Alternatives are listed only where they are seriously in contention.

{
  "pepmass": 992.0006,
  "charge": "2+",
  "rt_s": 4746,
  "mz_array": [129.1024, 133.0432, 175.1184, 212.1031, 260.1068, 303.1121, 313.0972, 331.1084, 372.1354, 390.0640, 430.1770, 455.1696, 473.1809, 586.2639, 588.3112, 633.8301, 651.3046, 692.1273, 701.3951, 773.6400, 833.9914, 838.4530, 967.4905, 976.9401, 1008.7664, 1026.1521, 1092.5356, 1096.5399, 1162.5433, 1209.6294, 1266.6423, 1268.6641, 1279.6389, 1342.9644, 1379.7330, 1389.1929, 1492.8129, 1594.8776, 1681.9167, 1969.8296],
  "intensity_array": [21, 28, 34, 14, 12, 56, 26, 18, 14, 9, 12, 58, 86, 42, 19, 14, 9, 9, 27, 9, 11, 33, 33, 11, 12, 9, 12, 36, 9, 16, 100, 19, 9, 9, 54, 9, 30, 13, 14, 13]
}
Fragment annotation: y1 (175.1184), y5 (588.3112), y6 (701.3951), y7 (838.4530), y8 (967.4905), y9 (1096.5399), y10 (1209.6294), y11 (1266.6423), y11++ (633.8301), y12 (1379.7330), y13 (1492.8129), b2 (303.1121), b3-H2O (372.1354), b4-H2O (473.1809), b5-H2O (586.2639), immonium C(cam) (133.0432)
ID: [Carbamyl]-VC[Carbamidomethyl]STLLGLEEHLNALDR - confident
Modifications: carbamylation on the N-terminus and carbamidomethylation on C2
Elemental formula: C83H139N25O29S
Calculated mass: 1981.9891 Da
Error: -1.2 ppm
Bonds covered: 11 of 16
Residues whose order the peaks leave open: V1-C2, S3-T4, N13-D16

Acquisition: Sample source (organism): Homo sapiens. Sample details: clinical group: histologically normal; time: fetal; material: ovary; extract: basic reversed-phase peptide fractionation; method: basic reversed-phase fractionation, LTQ Orbitrap Elite; fraction: 14. Digestion was done with trypsin. The fragmentation method was HCD.